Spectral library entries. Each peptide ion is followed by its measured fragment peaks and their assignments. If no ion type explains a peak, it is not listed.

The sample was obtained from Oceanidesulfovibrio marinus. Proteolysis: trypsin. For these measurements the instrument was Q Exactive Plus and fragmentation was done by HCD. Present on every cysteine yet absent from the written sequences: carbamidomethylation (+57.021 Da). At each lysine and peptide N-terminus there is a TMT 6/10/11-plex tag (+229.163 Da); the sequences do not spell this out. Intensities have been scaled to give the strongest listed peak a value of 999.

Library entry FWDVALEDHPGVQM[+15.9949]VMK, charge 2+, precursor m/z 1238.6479
230.170 / 148 (cleaved tag)
349.244 / 27 (a1)
376.275 / 131 (y1)
377.238 / 116 (b1)
507.316 / 93 (y2)
563.317 / 54 (b2)
606.385 / 40 (y3)
678.344 / 345 (b3)
689.421 / 39 (y4-CH4SO)
777.413 / 132 (b4)
817.480 / 36 (y5-CH4SO)
848.450 / 139 (b5)
881.479 / 25 (y5)
961.535 / 89 (b6)
973.572 / 32 (y7-CH4SO)
1037.572 / 23 (y7)
1070.623 / 243 (y8-CH4SO)
1090.577 / 91 (b7)
1134.621 / 196 (y8)
1205.605 / 309 (b8)
1206.641 / 999 (p-CH4SO++)
1229.637 / 58 (p-H2O++)
1271.679 / 91 (y9)
1314.667 / 49 (a9)
1322.705 / 36 (y10-CH4SO)
1342.662 / 173 (b9)
1386.707 / 28 (y10)
1451.749 / 24 (y11-CH4SO)
1515.752 / 21 (y11)
1595.802 / 21 (b12)
1699.861 / 21 (y13)
1734.945 / 30 (y14-CH4SO)
1798.937 / 21 (y14)
ID confidence: confident, 99%

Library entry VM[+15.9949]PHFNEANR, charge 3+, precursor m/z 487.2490
110.071 / 792 (Imm-H)
112.087 / 125 (Imm-R-NH3)
120.081 / 385 (Imm-F)
158.092 / 198 (y1-NH3)
175.119 / 862 (y1)
230.170 / 615 (cleaved tag)
301.243 / 420 (a1)
329.238 / 206 (b1)
355.696 / 234 (b4++)
360.198 / 213 (y3)
412.275 / 579 (b2-CH4SO)
465.915 / 999 (p-CH4SO+++)
476.273 / 335 (b2)
489.240 / 243 (y4)
509.328 / 282 (b3-CH4SO)
603.284 / 785 (y5)
646.387 / 134 (b4-CH4SO)
750.352 / 845 (y6)
ID confidence: confident, 99%

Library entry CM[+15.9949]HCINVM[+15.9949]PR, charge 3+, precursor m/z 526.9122
110.071 / 703 (Imm-H)
133.043 / 717 (Imm-C(cam))
175.119 / 320 (y1)
230.170 / 227 (cleaved tag)
255.145 / 237 (y2-NH3)
272.171 / 223 (y2)
337.650 / 297 (b3++)
390.200 / 217 (b1)
417.666 / 479 (b4++)
454.277 / 207 (y4-CH4SO)
473.237 / 230 (b2-CH4SO)
505.579 / 999 (p-CH4SO+++)
518.275 / 219 (y4)
531.229 / 212 (b6++)
537.236 / 208 (b2)
568.320 / 930 (y5-CH4SO)
610.296 / 379 (b3-CH4SO)
632.318 / 652 (y5)
674.295 / 307 (b3)
681.404 / 513 (y6-CH4SO)
745.402 / 308 (y6)
841.434 / 320 (y7-CH4SO)
ID confidence: confident, 99%

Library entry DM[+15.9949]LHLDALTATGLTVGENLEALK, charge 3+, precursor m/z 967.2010
230.170 / 188 (cleaved tag)
376.275 / 990 (y1)
393.249 / 117 (y5-NH3++)
485.746 / 384 (b6++)
489.359 / 439 (y2)
521.265 / 874 (b7++)
560.397 / 599 (y3)
577.807 / 453 (b8++)
619.326 / 795 (b9-H2O++)
628.331 / 334 (b9++)
654.845 / 516 (b10-H2O++)
663.849 / 274 (b10++)
689.439 / 571 (y4)
705.368 / 386 (b11-H2O++)
714.373 / 239 (b11++)
733.879 / 667 (b12-H2O++)
742.374 / 126 (b4)
742.885 / 388 (b12++)
799.427 / 185 (b13++)
802.523 / 233 (y5)
840.945 / 690 (b14-H2O++)
849.951 / 143 (b14++)
916.566 / 296 (y6)
970.486 / 88 (b6)
1041.527 / 110 (b7)
1045.610 / 192 (y7)
1102.630 / 999 (y8)
1154.607 / 181 (b8)
1201.699 / 279 (y9)
1302.746 / 289 (y10)
1472.850 / 109 (y12)
ID confidence: confident, 99%